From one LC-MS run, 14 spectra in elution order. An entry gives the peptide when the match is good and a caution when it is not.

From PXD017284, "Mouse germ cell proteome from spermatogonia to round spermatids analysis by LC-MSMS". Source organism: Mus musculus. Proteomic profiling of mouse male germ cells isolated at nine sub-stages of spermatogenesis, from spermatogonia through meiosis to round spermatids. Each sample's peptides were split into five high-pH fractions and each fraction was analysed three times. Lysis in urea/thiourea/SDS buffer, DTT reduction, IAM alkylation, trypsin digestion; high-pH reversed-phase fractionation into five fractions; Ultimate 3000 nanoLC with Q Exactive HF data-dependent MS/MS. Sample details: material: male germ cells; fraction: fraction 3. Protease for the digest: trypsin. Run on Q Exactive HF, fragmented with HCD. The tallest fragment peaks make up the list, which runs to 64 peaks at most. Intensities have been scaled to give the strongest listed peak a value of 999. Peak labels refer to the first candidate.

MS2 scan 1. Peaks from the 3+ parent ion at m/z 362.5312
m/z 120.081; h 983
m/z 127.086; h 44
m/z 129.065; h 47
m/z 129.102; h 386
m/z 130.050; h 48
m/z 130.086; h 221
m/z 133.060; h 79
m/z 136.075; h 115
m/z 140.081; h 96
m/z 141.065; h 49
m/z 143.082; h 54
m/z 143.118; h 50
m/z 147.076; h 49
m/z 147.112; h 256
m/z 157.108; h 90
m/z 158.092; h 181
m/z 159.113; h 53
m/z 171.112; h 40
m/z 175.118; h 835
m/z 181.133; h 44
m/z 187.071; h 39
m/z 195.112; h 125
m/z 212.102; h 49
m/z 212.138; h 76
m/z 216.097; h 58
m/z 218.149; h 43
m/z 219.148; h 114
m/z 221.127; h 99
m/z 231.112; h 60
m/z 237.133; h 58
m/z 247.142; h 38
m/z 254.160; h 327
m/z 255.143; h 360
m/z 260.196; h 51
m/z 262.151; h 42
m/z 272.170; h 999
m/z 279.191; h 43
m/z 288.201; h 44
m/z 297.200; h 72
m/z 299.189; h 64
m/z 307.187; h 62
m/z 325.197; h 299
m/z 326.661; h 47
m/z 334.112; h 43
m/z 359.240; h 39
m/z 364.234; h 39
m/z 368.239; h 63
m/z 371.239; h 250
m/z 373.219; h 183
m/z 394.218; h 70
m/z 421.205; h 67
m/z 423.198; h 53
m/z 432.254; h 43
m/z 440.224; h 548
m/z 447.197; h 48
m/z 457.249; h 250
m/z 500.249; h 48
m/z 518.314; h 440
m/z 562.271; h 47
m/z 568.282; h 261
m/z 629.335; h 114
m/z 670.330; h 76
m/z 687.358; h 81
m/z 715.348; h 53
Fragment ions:
175.118 y1
272.170 y2
371.239 y3
254.160 b2
325.197 b3
440.224 b4
568.282 b5
715.348 b6
157.108 y1-H2O
158.092 y1-NH3
255.143 y2-NH3
629.335 y5-NH3
237.133 b2-NH3
307.187 b3-H2O
423.198 b4-NH3
212.102 b4-NH3++
297.200 a3
687.358 a6
187.071 int(AN[Deamidated])
219.148 int(FV-CO)
247.142 int(FV)
120.081 imm(F)
Match: RPAN[Deamidated]QFVPR
Confidence: very strong, 99%
Chemical formula: C48H76N16O13 | Theoretical neutral mass: 1084.5778 Da | Precursor mass error: -5.5 ppm

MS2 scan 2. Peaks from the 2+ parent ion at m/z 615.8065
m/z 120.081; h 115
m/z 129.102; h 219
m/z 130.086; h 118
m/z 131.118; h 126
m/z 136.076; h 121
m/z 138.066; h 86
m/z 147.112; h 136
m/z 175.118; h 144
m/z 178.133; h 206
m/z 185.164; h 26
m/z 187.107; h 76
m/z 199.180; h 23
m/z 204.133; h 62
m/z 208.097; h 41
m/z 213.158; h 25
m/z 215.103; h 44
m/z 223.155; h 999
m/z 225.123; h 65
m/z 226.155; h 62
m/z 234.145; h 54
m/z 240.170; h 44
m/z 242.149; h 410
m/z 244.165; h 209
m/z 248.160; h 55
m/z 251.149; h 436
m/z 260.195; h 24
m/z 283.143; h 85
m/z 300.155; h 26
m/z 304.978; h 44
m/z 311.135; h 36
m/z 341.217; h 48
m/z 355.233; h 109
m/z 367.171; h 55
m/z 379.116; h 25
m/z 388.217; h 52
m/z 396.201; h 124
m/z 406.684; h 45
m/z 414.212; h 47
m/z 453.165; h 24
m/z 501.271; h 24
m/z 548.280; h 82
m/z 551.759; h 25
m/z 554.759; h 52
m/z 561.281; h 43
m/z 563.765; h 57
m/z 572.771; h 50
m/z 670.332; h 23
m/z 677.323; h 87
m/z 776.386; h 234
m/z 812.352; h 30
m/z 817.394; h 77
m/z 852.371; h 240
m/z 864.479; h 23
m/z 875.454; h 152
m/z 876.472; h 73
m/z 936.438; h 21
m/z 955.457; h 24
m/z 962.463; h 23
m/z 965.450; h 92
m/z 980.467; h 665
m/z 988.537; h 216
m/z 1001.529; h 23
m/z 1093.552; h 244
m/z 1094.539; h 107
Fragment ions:
147.112 y1
248.160 y2
670.332 y6
980.467 y8
1093.552 y9
251.149 b2
414.212 b3
561.281 b4
129.102 y1-H2O
130.086 y1-NH3
962.463 y8-H2O
396.201 b3-H2O
965.450 b8-H2O
223.155 a2
120.081 imm(F)
136.076 imm(Y)
Match: HIYFITGETK plus a sodium ion in place of a proton (+21.982 Da), site not determined
Confidence: strong, 90%

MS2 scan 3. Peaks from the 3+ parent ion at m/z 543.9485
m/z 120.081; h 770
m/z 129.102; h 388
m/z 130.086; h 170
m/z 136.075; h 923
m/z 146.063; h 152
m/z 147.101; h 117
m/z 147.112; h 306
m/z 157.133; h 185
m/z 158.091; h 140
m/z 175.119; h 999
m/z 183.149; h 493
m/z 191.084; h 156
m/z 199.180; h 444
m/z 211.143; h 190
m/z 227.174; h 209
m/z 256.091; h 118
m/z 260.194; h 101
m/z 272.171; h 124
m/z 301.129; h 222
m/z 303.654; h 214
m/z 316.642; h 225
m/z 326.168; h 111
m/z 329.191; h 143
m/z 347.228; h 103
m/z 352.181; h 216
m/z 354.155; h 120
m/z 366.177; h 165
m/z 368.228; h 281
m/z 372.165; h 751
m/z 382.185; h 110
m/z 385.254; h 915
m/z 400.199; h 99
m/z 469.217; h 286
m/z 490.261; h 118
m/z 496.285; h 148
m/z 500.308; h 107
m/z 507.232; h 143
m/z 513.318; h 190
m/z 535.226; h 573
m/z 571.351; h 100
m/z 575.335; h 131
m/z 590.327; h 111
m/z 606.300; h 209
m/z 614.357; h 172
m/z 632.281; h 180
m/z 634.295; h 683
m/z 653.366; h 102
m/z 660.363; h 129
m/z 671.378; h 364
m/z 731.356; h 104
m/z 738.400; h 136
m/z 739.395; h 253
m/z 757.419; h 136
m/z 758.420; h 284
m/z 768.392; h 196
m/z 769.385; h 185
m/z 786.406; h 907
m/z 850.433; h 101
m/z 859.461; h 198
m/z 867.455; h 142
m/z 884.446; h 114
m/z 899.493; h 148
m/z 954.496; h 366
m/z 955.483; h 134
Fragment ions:
175.119 y1
385.254 y3
513.318 y4
614.357 y5
671.378 y6
786.406 y7
899.493 y8
372.165 b3
535.226 b4
634.295 b5
731.356 b6
366.177 b6++
158.091 y1-NH3
368.228 y3-NH3
496.285 y4-NH3
653.366 y6-H2O
768.392 y7-H2O
769.385 y7-NH3
490.261 y9-NH3++
354.155 b3-H2O
507.232 a4
606.300 a5
183.149 int(PL-CO)
211.143 int(PL)
301.129 int(YH)
326.168 int(PLN[Deamidated])
400.199 int(HYV)
136.075 imm(Y)
Match: AYHYVPLN[Deamidated]GTQPIR
Confidence: strong, 90%
Chemical formula: C75H112N20O21 | Theoretical neutral mass: 1628.8311 Da | Precursor mass error: -4.5 ppm

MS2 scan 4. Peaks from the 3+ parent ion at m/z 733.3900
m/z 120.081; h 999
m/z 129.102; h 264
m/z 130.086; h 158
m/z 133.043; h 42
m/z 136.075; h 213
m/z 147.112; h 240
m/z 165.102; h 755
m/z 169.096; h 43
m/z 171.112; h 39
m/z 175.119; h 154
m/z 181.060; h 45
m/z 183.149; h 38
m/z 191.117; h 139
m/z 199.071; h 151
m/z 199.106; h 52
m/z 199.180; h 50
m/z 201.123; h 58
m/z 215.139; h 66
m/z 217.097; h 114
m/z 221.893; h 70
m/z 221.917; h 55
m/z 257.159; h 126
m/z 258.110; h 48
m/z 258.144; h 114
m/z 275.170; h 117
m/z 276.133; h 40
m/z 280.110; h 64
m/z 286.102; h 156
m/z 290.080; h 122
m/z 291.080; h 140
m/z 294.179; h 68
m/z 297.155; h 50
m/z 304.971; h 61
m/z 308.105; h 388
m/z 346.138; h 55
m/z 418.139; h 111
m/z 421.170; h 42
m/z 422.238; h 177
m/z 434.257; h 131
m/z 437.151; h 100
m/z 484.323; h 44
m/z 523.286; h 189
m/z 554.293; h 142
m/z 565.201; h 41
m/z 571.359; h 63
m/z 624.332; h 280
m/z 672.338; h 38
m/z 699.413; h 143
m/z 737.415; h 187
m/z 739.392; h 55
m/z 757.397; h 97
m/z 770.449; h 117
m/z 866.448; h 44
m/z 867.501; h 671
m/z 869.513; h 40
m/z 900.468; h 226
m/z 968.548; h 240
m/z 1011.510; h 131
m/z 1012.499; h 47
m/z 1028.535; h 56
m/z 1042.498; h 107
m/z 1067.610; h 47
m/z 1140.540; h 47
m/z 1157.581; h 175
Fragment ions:
175.119 y1
484.323 y4
571.359 y5
699.413 y6
770.449 y7
867.501 y8
434.257 y8++
968.548 y9
1067.610 y10
900.468 y18++
199.106 b2
757.397 b8
294.179 b3-H2O
739.392 b8-H2O
1042.498 b11-H2O
171.112 a2
258.144 int(LSG)
297.155 int(PAQ)
Match: TPLSGTTVSESAVTPAQSPVLR
Confidence: very strong, 99%
Chemical formula: C94H160N26O34 | Theoretical neutral mass: 2197.1590 Da | Precursor mass error: -4.9 ppm

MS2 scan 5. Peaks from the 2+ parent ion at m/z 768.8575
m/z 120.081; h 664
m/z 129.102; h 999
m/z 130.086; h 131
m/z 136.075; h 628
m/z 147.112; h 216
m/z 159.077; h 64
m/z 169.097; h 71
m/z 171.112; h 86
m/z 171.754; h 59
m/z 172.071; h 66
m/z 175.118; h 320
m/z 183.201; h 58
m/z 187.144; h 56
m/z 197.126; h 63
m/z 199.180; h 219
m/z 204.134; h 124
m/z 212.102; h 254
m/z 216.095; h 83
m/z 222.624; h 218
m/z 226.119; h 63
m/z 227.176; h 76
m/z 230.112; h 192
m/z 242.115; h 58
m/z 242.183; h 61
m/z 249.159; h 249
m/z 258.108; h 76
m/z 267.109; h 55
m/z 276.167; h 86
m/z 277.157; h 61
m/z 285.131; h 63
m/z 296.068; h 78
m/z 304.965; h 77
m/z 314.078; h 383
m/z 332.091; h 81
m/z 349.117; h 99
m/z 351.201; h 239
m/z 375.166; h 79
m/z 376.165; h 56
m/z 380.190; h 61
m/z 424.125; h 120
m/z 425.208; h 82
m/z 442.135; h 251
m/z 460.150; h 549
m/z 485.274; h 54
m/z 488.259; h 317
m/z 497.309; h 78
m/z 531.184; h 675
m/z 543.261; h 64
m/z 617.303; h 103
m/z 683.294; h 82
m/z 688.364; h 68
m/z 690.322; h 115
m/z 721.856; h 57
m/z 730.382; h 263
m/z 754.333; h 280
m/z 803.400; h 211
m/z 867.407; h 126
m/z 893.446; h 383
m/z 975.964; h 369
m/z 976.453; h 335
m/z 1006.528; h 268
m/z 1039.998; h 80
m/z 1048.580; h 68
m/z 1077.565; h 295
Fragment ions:
147.112 y1
204.134 y2
351.201 y3
488.259 y4
617.303 y5
730.382 y6
893.446 y7
1006.528 y8
1077.565 y9
332.091 b3
460.150 b4
531.184 b5
129.102 y1-H2O
130.086 y1-NH3
314.078 b3-H2O
442.135 b4-H2O
212.102 int(TQ-H2O)
230.112 int(TQ)
267.109 int(EH)
285.131 int(HF)
380.190 int(IEH)
120.081 imm(F)
136.075 imm(Y)
Match: C[Pyro-carbamidomethyl]STQALYIEHFGK
Confidence: moderate, 70%

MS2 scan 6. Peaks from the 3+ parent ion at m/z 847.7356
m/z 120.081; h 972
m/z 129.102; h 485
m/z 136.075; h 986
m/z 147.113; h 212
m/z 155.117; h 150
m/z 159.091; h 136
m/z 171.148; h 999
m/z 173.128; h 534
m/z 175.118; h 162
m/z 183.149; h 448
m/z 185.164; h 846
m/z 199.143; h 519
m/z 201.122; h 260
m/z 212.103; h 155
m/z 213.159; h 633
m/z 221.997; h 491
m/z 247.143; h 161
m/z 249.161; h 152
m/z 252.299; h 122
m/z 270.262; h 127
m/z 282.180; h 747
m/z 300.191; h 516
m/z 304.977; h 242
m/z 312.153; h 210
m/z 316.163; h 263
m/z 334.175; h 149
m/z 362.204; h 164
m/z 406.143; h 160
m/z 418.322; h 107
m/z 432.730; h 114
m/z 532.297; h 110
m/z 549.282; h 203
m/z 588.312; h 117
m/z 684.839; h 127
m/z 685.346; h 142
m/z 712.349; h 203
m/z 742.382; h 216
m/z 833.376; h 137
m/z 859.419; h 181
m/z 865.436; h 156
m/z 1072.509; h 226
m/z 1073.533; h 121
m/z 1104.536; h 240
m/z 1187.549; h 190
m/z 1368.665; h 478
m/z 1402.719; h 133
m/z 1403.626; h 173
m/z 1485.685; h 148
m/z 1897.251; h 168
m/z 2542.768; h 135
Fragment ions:
147.113 y1
549.282 y5
712.349 y6
859.419 y7
1187.549 y10
1403.626 y12
199.143 b2
300.191 b3
129.102 y1-H2O
201.122 y2-NH3
282.180 b3-H2O
171.148 a2
247.143 int(VF)
316.163 int(VFS-H2O)
334.175 int(VFS)
120.081 imm(F)
136.075 imm(Y)
Match: VVTVFSVADGYSEN[Deamidated]NVFYGHHAK
Confidence: moderate, 75%
Alternative assignments: VVTVFSVADGYSENN[Deamidated]VFYGHHAK (very weak, 15%)

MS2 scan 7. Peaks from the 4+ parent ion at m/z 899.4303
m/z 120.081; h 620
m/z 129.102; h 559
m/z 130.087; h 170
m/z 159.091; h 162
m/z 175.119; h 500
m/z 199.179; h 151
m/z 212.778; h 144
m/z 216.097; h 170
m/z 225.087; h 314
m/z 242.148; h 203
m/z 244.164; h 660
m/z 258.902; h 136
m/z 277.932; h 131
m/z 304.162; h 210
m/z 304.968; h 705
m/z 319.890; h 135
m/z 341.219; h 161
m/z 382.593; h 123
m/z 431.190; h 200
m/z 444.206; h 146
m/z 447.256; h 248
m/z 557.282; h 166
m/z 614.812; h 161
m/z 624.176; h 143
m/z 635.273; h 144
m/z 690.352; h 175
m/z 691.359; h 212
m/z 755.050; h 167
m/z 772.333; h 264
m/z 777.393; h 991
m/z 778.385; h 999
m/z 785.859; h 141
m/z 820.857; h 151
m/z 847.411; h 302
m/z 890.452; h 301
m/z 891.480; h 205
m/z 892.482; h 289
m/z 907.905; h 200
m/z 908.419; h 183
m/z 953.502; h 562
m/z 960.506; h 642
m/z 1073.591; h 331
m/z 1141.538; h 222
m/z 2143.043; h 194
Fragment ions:
175.119 y1
304.162 y2
635.273 y5
772.333 y6
1141.538 y9
907.905 y17++
847.411 b7
960.506 b8
1073.591 b9
120.081 imm(F)
Match: KLEM[Oxidation]SELLLQQFSSQSSAAGGNEQLQHAMEER at M+2
Confidence: strong, 90%
Chemical formula: C149H242N44O55S2 | Theoretical neutral mass: 3591.6934 Da

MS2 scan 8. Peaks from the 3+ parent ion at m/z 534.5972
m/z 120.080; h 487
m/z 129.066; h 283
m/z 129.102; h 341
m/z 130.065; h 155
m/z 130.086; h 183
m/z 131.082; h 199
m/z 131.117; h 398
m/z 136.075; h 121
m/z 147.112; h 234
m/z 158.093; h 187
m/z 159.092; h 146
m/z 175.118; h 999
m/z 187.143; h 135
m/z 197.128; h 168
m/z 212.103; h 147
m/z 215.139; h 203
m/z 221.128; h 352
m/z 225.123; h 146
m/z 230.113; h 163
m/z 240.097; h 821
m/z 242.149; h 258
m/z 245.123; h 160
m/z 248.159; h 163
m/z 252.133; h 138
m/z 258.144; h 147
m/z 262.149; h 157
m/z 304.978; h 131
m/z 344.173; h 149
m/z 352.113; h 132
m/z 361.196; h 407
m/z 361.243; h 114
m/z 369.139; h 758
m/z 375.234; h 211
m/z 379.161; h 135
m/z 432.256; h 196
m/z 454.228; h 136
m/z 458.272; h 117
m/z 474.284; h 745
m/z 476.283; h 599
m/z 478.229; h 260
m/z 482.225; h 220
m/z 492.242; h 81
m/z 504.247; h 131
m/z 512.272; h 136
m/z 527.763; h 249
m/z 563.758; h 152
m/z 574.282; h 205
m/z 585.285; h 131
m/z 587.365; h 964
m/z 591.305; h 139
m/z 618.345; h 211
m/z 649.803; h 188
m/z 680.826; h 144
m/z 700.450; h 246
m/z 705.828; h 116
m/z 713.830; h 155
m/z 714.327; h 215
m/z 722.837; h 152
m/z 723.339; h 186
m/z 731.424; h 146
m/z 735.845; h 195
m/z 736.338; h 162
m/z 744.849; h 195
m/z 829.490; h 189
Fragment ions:
175.118 y1
262.149 y2
375.234 y3
476.283 y4
680.826 y11++
744.849 y12++
242.149 b2
158.093 y1-NH3
245.123 y2-NH3
458.272 y4-H2O
735.845 y12-H2O++
736.338 y12-NH3++
225.123 b2-NH3
136.075 imm(Y)
Match: IQEYNVLLDTLSR with a calcium ion in place of two protons (+37.947 Da) (unlocalised)
Confidence: strong, 90%

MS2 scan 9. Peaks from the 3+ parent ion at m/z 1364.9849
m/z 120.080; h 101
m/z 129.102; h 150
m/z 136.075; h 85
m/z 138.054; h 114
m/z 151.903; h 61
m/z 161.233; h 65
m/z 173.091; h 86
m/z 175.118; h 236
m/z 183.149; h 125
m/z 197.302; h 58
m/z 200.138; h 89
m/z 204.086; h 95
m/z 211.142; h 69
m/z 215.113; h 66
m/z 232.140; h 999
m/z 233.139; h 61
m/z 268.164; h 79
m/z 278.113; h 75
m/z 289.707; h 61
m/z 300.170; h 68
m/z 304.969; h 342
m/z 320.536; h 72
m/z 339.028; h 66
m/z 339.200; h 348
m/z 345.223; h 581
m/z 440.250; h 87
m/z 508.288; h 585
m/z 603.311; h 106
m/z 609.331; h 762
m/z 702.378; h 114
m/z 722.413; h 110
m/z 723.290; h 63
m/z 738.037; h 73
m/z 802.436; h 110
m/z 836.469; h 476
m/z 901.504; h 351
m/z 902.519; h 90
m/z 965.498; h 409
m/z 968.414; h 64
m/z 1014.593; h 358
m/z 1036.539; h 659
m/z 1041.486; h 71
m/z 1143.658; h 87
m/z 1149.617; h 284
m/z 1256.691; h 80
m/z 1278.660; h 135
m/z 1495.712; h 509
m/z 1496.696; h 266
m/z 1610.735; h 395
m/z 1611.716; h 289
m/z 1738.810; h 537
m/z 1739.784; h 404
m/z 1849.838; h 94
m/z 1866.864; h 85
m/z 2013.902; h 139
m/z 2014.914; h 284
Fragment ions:
175.118 y1
232.140 y2
345.223 y3
508.288 y4
609.331 y5
722.413 y6
836.469 y7
965.498 y8
1036.539 y9
1149.617 y10
1278.660 y11
1495.712 y13
1610.735 y14
1738.810 y16
1866.864 y17
2013.902 y18
200.138 b2
802.436 b7
901.504 b8
1014.593 b9
1256.691 b12
215.113 y2-NH3
1849.838 y17-NH3
173.091 int(TA)
183.149 int(PI-CO)
211.142 int(PI)
278.113 int(NY)
339.200 int(PIQ)
440.250 int(PIQT)
603.311 int(PIQTY)
702.378 int(PIQTYV)
120.080 imm(F)
136.075 imm(Y)
2014.914 y18 M+1
Match: KAPIQTYVLGANNEETANYFQGADGC[Carbamidomethyl]ELAENITYLGR at M+2
Confidence: strong, 95%
Chemical formula: C178H272N48O61S | Theoretical neutral mass: 4089.9378 Da

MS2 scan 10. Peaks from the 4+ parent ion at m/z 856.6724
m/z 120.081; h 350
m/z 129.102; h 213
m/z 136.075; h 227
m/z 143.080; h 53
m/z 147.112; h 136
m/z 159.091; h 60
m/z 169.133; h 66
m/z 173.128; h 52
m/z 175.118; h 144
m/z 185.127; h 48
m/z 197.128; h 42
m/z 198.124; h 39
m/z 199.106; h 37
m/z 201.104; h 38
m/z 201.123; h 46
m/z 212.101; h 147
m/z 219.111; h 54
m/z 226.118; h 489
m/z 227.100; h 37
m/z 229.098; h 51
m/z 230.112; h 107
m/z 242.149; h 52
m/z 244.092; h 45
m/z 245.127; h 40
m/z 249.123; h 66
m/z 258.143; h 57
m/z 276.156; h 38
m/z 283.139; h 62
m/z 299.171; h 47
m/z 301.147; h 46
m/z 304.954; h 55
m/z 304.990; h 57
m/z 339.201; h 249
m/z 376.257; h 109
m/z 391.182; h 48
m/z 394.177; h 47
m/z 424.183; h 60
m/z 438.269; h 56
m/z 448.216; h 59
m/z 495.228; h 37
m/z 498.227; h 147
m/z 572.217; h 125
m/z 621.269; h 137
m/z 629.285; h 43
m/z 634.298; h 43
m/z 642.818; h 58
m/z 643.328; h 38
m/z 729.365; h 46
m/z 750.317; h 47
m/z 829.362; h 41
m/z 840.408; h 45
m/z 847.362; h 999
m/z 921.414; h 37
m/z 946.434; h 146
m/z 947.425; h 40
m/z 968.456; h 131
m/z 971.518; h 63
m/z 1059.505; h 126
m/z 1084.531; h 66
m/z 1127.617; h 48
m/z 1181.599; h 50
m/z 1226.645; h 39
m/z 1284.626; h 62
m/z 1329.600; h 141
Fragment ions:
147.112 y1
276.156 y2
391.182 y3
621.269 y5
750.317 y6
847.362 y7
424.183 y7++
946.434 y8
1059.505 y9
1284.626 y11
642.818 y11++
143.080 b2
230.112 b3
301.147 b4
448.216 b5
129.102 y1-H2O
258.143 y2-H2O
829.362 y7-H2O
634.298 y11-NH3++
212.101 b3-H2O
283.139 b4-H2O
169.133 int(PV-CO)
173.128 int(SL-CO)
197.128 int(PV)
198.124 int(PQ-CO)
199.106 int(PE-CO)
201.104 int(PM-CO)
201.123 int(SL)
219.111 int(AF)
226.118 int(PQ)
227.100 int(PE)
229.098 int(PM)
242.149 int(QL)
249.123 int(FT)
339.201 int(PQL)
438.269 int(VPQL)
572.217 int(PETED)
120.081 imm(F)
136.075 imm(Y)
Match: AASAFFTYVSLNQEGKPMPVPQLVPETEDEK at M+1
Confidence: strong, 90%
Chemical formula: C154H236N36O50S | Theoretical neutral mass: 3421.6752 Da

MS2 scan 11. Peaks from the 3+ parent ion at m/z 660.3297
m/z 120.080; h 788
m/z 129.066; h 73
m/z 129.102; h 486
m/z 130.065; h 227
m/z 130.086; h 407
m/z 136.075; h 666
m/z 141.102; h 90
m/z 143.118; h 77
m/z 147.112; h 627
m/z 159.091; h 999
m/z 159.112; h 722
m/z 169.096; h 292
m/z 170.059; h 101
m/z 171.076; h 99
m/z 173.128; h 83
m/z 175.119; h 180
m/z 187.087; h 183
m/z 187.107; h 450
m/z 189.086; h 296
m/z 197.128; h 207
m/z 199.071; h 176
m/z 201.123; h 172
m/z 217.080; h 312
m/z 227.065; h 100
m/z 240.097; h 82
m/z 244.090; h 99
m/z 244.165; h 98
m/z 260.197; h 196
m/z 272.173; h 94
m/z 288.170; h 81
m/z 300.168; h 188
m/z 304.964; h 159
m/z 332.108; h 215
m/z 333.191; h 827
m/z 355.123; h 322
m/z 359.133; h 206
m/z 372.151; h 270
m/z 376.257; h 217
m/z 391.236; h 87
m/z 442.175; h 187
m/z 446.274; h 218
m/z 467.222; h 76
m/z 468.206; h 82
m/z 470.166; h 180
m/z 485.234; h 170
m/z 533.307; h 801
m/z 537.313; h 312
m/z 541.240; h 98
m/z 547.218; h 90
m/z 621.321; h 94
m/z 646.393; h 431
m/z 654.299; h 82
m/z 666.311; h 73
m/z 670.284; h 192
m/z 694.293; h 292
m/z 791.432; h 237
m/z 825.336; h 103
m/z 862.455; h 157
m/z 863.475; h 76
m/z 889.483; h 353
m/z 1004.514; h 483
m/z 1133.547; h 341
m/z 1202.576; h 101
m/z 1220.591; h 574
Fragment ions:
147.112 y1
260.197 y2
391.236 y3
621.321 y5
791.432 y7
862.455 y8
244.090 b2
372.151 b3
485.234 b4
129.102 y1-H2O
130.086 y1-NH3
227.065 b2-NH3
355.123 b3-NH3
467.222 b4-H2O
468.206 b4-NH3
159.091 imm(W)
Match: QDQLWQQSTAGLTEMLK at M+2
Confidence: very strong, 99%
Chemical formula: C85H137N23O29S | Theoretical neutral mass: 1975.9673 Da

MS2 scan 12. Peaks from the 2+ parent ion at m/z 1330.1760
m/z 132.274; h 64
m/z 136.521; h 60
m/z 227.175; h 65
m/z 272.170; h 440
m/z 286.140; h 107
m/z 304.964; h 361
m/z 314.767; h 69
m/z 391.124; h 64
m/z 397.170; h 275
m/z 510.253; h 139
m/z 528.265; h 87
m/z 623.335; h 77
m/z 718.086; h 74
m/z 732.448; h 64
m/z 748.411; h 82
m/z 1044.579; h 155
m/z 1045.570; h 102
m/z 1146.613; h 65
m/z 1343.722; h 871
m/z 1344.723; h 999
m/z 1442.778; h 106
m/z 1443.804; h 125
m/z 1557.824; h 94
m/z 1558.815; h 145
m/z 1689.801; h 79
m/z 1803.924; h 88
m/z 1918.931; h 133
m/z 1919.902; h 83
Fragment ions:
272.170 y2
1044.579 y9
1343.722 y12
1442.778 y13
1557.824 y14
528.265 b5
397.170 b4-H2O
510.253 b5-H2O
623.335 b6-H2O
227.175 int(LL)
286.140 int(LGD)
1344.723 y12 M+1
1558.815 y14 M+1
Match: ELGDLLVDNMDVPTTPLSAYQIPR at M+2
Confidence: strong, 85%
Chemical formula: C117H189N29O39S | Theoretical neutral mass: 2656.3418 Da

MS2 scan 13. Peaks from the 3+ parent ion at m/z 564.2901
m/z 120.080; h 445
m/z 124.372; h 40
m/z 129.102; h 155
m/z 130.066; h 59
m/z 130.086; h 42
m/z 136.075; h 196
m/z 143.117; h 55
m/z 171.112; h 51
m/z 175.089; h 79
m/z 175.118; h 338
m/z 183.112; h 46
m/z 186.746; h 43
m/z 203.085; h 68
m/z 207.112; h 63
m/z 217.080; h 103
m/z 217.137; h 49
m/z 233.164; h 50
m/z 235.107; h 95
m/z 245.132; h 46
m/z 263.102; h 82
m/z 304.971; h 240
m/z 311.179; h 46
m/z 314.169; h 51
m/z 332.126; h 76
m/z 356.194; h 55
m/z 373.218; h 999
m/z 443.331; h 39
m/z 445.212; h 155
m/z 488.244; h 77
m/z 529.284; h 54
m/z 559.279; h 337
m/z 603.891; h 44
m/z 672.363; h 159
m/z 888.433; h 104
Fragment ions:
175.118 y1
373.218 y3
488.244 y4
559.279 y5
672.363 y6
888.433 y8
203.085 b2
332.126 b3
445.212 b4
356.194 y3-NH3
175.089 a2
217.080 int(SE)
217.137 int(LM-CO)
245.132 int(LM)
314.169 int(AEL)
Match: MAELMLLSEIADPTR at M+1
Confidence: very strong, 99%
Chemical formula: C72H124N18O24S2 | Theoretical neutral mass: 1688.8477 Da

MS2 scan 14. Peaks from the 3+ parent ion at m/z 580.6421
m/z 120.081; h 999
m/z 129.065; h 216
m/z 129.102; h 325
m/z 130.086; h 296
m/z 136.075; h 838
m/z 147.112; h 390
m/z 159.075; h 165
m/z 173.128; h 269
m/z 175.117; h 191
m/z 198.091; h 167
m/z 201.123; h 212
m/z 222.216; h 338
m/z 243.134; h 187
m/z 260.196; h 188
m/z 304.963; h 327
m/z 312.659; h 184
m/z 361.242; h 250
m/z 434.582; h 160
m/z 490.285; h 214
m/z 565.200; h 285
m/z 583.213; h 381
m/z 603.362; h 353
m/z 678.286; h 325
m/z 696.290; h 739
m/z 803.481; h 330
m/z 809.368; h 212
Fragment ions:
147.112 y1
260.196 y2
361.242 y3
490.285 y4
603.362 y5
803.481 y7
583.213 b5
696.290 b6
809.368 b7
129.102 y1-H2O
130.086 y1-NH3
565.200 b5-H2O
678.286 b6-H2O
173.128 int(SI-CO)
201.123 int(SI)
243.134 int(LE)
Match: N[Deamidated]EHNSILQSLLETLK
Confidence: moderate, 70%
Alternative assignments: NEHN[Deamidated]SILQSLLETLK (very weak, 25%)